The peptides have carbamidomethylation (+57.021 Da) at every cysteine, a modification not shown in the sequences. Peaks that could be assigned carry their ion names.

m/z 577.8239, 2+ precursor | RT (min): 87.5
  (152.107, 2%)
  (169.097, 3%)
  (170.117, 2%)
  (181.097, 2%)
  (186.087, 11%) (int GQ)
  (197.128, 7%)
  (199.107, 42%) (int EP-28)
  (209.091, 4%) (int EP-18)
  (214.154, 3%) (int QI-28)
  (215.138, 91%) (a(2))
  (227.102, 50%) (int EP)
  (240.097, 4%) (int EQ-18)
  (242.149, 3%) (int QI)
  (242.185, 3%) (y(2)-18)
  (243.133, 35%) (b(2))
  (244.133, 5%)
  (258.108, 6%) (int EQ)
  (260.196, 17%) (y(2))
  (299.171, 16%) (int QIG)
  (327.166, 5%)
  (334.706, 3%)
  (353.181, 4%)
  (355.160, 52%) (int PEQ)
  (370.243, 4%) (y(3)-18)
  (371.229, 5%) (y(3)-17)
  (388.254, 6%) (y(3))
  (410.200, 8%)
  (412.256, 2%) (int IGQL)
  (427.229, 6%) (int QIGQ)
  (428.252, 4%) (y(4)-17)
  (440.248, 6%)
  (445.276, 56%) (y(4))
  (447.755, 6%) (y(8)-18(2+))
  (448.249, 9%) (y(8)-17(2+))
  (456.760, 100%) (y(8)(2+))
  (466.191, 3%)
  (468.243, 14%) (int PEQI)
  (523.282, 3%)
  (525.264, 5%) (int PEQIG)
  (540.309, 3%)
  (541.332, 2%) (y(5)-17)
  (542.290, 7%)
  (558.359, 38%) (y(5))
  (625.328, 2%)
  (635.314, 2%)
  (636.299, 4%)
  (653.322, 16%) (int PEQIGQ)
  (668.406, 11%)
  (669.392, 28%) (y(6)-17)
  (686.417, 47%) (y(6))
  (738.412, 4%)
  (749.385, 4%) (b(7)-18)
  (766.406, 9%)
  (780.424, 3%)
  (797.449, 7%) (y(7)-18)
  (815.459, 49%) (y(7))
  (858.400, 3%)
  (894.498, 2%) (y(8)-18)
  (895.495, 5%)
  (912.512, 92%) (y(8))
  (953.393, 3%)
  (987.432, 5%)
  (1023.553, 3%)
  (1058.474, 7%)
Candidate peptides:
- LEPEQIGQLK (very high, 99%)
Modifications: none | Chemical formula: C51H87N13O17 | Matched intensity: 87% | Organism: Pseudomonas aeruginosa

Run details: Taxon: Pseudomonas aeruginosa PAO1. The sample: material: cells; medium: M9 minimal medium; time: 16 h (mid-log phase). The protease used was trypsin. Acquisition instrument: Q Exactive.